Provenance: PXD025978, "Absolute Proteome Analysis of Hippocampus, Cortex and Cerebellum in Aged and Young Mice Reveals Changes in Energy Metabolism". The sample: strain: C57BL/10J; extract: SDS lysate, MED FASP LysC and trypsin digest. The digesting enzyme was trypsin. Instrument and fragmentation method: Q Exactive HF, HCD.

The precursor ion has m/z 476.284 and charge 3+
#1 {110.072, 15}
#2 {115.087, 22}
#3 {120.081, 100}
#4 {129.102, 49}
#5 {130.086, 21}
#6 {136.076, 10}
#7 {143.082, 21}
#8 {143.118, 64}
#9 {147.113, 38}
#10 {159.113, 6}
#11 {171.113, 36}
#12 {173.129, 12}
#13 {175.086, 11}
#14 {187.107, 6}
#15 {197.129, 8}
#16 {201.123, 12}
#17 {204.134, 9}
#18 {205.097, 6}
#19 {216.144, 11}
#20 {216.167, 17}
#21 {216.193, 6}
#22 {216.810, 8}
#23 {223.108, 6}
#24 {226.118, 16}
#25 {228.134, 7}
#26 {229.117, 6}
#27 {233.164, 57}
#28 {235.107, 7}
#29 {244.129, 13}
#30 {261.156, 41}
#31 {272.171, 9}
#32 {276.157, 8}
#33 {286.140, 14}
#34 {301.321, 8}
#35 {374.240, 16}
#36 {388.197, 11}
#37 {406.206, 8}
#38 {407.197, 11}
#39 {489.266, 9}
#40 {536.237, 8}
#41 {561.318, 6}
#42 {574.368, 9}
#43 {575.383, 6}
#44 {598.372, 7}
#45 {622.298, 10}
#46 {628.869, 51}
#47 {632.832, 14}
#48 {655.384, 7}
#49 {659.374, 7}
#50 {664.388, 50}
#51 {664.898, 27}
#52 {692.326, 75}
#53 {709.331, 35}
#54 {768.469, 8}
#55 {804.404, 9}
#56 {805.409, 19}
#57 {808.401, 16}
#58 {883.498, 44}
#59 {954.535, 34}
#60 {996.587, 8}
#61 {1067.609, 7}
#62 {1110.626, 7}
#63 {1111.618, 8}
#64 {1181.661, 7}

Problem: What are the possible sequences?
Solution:
1. VAGASRIIGIDINK - almost certain

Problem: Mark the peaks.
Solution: {"y1-H2O": 129.102, "y1-NH3": 130.086, "a2": 143.118, "y1": 147.113, "b2": 171.113, "b3": 228.134, "y2-NH3": 244.129, "y2": 261.156, "int GID": 286.140, "y3": 374.240, "y4": 489.266, "y12²⁺": 628.869, "b7": 655.384, "y6": 659.374, "y13²⁺": 664.388, "b8": 768.469}
Likely interfering peptide: FLGVEMEK/2 at m/z 476.74, with y2 276.157, y3 407.197, y4 536.237, y6 692.326, y7 805.409